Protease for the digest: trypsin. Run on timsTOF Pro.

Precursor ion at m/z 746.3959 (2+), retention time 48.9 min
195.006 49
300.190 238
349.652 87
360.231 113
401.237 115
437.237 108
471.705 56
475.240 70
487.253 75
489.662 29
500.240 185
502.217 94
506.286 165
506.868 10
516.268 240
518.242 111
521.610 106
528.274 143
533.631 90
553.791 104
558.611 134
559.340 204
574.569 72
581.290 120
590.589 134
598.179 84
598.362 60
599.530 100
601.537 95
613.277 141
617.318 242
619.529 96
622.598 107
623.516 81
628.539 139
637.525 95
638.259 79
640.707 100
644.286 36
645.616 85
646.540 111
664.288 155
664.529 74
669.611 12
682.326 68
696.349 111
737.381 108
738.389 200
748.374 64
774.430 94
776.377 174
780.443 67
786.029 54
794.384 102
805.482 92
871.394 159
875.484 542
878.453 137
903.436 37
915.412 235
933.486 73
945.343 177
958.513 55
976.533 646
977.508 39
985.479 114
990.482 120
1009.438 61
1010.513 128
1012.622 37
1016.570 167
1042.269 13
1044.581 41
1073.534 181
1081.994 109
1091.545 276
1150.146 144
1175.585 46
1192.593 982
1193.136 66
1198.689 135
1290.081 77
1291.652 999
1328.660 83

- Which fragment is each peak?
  [(559.34, "y5"), (774.43, "y7 +QS"), (875.48, "y8 +T"), (976.53, "y9 +T"), (1091.55, "y10 +D"), (1192.59, "y11 +T"), (1291.65, "y12 +V"), (300.19, "b3 +SIV"), (401.24, "b4 +T"), (516.27, "b5 +D"), (617.32, "b6 +T"), (958.51, "y9-H2O"), (1073.53, "y10-H2O"), (1175.59, "y11-NH3"), (1328.66, "b13-NH3"), (737.38, "p-H2O++")]

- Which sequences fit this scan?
  SIVTDTTQSAVELK
Reliability: 0.99

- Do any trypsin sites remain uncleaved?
  Zero.

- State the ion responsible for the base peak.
  It is y12 at m/z 1291.652: the last 12 residues (VTDTTQSAVELK), charge 1+.

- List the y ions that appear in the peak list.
  y5, y7, y8, y9, y10, y11 and y12.

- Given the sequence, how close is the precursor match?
  The m/z should be 746.3987 in theory, so the error is -3.7 ppm.